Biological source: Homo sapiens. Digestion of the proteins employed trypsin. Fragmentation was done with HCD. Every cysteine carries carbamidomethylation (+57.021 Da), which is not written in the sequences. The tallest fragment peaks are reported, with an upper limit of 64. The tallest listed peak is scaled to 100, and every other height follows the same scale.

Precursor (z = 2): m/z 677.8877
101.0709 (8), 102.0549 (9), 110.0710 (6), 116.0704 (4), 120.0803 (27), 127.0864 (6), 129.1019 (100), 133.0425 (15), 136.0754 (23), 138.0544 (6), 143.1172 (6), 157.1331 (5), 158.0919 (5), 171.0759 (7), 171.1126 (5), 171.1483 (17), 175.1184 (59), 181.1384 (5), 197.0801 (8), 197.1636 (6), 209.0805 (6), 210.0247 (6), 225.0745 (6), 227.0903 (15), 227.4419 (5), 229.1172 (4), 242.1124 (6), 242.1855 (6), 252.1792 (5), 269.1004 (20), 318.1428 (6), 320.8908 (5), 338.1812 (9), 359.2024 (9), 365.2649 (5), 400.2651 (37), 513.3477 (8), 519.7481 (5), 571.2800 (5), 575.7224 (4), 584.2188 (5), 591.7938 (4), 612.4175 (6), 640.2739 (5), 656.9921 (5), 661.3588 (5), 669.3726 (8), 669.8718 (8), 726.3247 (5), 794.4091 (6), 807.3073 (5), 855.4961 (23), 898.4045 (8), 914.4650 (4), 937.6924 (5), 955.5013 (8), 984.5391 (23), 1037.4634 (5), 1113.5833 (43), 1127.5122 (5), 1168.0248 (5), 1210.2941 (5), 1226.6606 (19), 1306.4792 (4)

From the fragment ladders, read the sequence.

The precursor appears at m/z 677.8877 with charge 2+; its neutral mass is 1353.761 Da.

With water plus a proton (19.018) as the starting point, the y ladder from the C-terminus reads:
y1 175.1184: +156.1006 = R
y3 400.2651: +225.1467 = a gap consistent with K + P
y4 513.3477: +113.0826 = L/I
y5 612.4175: +99.0698 = V
y7 855.4961: +243.0786 = a gap consistent with D + Q, or E + N
y8 984.5391: +129.0430 = E
y9 1113.5833: +129.0442 = E
y10 1226.6606: +113.0773 = L/I
Mass difference, last y ion to MH+: 128.11 = K

From the N-terminus, the b series, with one proton (1.007) as its origin:
b2 242.1855: +241.1782 = a gap consistent with K + L/I
b ion 955.5013: +713.3158 = a gap, not read here
Step from the final b ion to the whole peptide (MH+ - H2O): 381.26 = a gap, not read here

Sequence with mass gaps: KLEE[gap 243.0786]VL[gap 225.1467]R. L stands for leucine or isoleucine, which have the same mass.

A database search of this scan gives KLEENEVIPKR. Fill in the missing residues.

The gap of 243.0786 is NE, calculated 243.086.
The gap of 225.1467 is PK, calculated 225.148.
Peptide mass: 1353.762 Da (calculated).

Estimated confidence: very strong
Peak identities:
102.05 → imm. E
158.09 → y1-NH3
175.12 → y1
242.19 → b2
400.27 → y3
513.35 → y4
612.42 → y5
669.37 → prec-NH3 2+
669.87 → prec-NH3 2+ isotope
726.32 → b6-NH3
855.50 → y7
955.50 → b8
984.54 → y8
1113.58 → y9
1226.66 → y10